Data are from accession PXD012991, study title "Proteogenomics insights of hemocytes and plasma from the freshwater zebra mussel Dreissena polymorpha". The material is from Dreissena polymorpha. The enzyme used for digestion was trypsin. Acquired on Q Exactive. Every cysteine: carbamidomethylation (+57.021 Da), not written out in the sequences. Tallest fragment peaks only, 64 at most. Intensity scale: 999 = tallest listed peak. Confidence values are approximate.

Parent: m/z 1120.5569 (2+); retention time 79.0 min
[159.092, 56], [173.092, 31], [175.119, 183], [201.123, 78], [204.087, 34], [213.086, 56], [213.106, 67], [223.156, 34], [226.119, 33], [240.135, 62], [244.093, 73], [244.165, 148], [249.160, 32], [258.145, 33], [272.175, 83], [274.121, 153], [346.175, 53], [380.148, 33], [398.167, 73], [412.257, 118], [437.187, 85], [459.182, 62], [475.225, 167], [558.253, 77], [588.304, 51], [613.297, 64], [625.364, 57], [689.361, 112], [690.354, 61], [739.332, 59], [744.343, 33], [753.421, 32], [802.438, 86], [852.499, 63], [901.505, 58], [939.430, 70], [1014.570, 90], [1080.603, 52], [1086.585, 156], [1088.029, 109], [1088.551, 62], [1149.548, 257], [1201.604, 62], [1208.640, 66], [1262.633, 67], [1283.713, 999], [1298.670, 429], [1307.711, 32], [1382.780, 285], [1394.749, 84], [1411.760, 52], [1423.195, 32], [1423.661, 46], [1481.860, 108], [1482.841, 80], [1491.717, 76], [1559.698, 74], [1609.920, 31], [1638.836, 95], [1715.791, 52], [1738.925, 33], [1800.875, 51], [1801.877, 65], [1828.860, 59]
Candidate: TADQSVDESVQEVVQHLVEK
Est. probability: 90%
PTMs: none
Elemental formula: C94H154N26O37
Explained intensity: 12%
Backbone bonds with an ion: 9 of 19
Source protein: Uncharacterized protein (DPMN_027140, A0A9D4LU75)
Peak assignments: y5 = 625.364 | y6 = 753.421 | y7 = 852.499 | y9 = 1080.603 | y10 = 1208.640 | y11 = 1307.711 | y12 = 1394.749 | y14 = 1638.836 | b2 = 173.092 | y2-H2O = 258.145 | y12-NH3(2+) = 689.361 | b4-H2O = 398.167